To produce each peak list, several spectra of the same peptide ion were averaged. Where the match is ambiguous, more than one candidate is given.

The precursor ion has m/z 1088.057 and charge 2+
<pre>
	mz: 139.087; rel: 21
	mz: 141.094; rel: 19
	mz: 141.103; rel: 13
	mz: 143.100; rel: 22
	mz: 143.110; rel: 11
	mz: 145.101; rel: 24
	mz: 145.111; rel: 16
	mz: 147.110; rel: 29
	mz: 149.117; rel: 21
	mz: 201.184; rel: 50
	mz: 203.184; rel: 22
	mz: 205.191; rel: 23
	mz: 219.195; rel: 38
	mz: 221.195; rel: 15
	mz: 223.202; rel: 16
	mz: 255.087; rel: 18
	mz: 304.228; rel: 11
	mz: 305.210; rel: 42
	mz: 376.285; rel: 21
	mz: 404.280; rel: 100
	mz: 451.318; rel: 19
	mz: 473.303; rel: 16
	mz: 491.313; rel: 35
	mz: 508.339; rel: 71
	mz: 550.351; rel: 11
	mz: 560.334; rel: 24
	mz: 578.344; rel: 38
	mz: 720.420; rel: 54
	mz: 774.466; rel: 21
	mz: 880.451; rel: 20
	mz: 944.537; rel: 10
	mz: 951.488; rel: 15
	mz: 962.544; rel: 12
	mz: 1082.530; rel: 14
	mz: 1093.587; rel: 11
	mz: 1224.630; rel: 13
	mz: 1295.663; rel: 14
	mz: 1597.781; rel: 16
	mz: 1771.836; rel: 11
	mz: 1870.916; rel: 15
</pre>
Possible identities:
1. [+304.2054]-VSSPVSTMMAC[+57.0215]PDGK[+304.2054]	near certain
Modified residues: an iTRAQ 8-plex tag on the N-terminus, carbamidomethylation on C11 and an iTRAQ 8-plex tag on K15
Chemical formula: C77[13C]14H155N23[15N]2O29S3
Cleavages seen: 11 of 14
From protein: Ecotin (eco, P23827)
Position in protein: 97-111
Residues the ladder does not order: P4-V5, S6-T7, P12-D13
Interpreted peaks:
305.210 → tag ion
376.285 → a1
404.280 → b1
451.318 → y1
473.303 → b2-H2O
491.313 → b2
508.339 → y2
550.351 → a3
560.334 → b3-H2O
578.344 → b3
720.420 → y4
774.466 → b5
880.451 → y5
944.537 → b7-H2O
951.488 → y6
962.544 → b7
1082.530 → y7
1093.587 → b8
1224.630 → b9
1295.663 → b10
1597.781 → y12
1771.836 → y14

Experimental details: Sample from Escherichia coli. Fragmentation: HCD.